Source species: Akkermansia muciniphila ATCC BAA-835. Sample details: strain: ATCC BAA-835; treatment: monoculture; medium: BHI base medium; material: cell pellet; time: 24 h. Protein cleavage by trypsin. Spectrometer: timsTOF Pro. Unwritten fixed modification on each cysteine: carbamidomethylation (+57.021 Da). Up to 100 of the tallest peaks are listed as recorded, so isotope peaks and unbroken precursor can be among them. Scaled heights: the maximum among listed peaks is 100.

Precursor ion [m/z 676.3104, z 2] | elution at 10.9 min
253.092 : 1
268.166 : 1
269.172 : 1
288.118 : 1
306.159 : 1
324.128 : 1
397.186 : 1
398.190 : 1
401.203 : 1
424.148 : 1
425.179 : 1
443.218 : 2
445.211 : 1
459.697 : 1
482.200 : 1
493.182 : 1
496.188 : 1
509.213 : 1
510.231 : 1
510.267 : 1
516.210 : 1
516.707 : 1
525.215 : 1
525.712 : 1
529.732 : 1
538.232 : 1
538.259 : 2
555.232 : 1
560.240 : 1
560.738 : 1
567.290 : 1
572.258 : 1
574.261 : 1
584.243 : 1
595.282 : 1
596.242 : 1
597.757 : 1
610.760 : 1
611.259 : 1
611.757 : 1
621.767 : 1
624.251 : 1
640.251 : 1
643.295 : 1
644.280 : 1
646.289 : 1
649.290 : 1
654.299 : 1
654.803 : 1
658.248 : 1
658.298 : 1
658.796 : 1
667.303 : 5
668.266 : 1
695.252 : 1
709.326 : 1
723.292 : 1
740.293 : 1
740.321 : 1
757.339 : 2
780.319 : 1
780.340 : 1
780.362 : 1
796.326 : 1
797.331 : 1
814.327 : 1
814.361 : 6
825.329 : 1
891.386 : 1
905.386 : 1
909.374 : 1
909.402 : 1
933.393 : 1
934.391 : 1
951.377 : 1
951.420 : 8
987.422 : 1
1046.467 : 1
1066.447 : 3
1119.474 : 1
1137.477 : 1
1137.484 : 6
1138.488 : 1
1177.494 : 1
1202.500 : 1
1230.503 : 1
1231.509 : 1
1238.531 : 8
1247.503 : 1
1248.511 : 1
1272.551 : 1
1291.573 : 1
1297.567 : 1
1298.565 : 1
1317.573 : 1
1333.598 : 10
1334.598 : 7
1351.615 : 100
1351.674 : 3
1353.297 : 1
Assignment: ITADHGNAEHMR
Probability: 0.99
Other contenders: none in contention
PTMs: none
Monoisotopic mass: 1350.6099 Da
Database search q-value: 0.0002
Protein's organism: Akkermansia muciniphila
Measured neutral mass: 1350.606 Da
Termini: one end was not made by the enzyme
Order not fixed by the main ion series: none
Fragment matches: 268.17 b(3)-H2O | 288.12 internal TAD | 306.16 y(2) | 324.13 internal ADH | 401.20 b(4) | 425.18 internal TADH | 443.22 y(3) | 510.27 a(5) | 525.22 y(9)-NH3++ | 538.26 b(5) | 555.23 y(4)-NH3 | 560.24 y(10)-H2O++ | 567.29 a(6) | 572.26 y(4) | 595.28 b(6) | 610.76 y(11)-H2O++ | 611.26 y(11)-NH3++ | 611.76 y(11)-NH3++ isotope | 643.30 y(5) | 667.30 prec-H2O++ | 709.33 b(7) | 757.34 y(6) | 780.36 b(8) | 814.36 y(7) | 891.39 b(9)-H2O | 909.40 b(9) | 934.39 y(8)-NH3 | 951.42 y(8) | 1046.47 b(10) | 1066.45 y(9) | 1119.47 y(10)-H2O | 1137.48 y(10) | 1138.49 y(10) isotope | 1177.49 b(11) | 1238.53 y(11) | 1351.62 prec